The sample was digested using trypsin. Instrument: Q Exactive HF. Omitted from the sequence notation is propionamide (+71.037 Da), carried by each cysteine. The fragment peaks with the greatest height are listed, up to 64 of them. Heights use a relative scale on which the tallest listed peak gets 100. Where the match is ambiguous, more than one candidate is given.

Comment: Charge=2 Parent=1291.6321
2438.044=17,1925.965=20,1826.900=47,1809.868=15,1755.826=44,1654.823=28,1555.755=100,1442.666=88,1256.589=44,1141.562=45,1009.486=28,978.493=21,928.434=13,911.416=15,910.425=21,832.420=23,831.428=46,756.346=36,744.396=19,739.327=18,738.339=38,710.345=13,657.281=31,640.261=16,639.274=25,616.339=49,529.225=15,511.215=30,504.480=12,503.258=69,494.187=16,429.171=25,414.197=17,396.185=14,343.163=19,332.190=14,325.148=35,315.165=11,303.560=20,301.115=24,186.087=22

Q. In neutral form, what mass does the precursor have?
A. Using (m/z − 1.00728) × 2, the mass is 2581.250 Da.

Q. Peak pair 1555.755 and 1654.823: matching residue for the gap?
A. The gap equals 99.068 and corresponds to valine (V), which has a residue mass of 99.068.

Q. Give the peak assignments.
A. 332.190 y3; 503.258 y5; 616.339 y6; 744.396 y7; 831.428 y8; 978.493 y9; 1141.562 y10; 1256.589 y11; 1442.666 y12; 1555.755 y13; 1654.823 y14; 1826.900 y16; 1925.965 y17; 343.163 b3; 414.197 b4; 529.225 b5; 657.281 b6; 756.346 b7; 928.434 b9; 1809.868 y16-17; 325.148 b3-18; 396.185 b4-18; 511.215 b5-18; 639.274 b6-18; 640.261 b6-17; 738.339 b7-18; 739.327 b7-17; 910.425 b9-18; 911.416 b9-17; 1009.486 b10-18; 315.165 a3; 186.087 internal NA; 301.115 internal NAD; 429.171 internal NADQ

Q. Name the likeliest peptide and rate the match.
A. EVNADQVATVIWDYFSQLGNNAK (0.99)